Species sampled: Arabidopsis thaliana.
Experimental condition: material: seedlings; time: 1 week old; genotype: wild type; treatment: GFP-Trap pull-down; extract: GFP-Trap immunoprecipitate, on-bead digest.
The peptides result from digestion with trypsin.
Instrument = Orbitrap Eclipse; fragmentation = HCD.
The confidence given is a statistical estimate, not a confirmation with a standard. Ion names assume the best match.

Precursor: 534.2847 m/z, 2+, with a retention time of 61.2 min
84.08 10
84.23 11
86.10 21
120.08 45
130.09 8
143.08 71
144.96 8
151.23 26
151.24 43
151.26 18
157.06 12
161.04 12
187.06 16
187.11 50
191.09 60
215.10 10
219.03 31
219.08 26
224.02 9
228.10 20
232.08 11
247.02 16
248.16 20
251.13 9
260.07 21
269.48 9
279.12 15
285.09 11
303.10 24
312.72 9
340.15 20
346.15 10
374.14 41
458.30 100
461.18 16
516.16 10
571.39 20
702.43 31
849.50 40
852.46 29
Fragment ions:
m/z 458.30: y4
m/z 191.09: a2
m/z 120.08: imm(F)
m/z 849.50: y7
m/z 702.43: y6
m/z 219.08: b2
m/z 86.10: imm(L/I)
m/z 248.16: y2
m/z 571.39: y5
m/z 84.08: imm(K-NH3)
m/z 130.09: y1-NH3
Best match: SMFMIPITK [confident]
Theoretical neutral mass: 1066.5555 Da
Error: -0.6 ppm
Matched intensity: 39%
Bonds covered: 5 of 8
Measured neutral mass: 1066.555 Da
Residues whose order the peaks leave open: S1-M2, P6-I7, T8-K9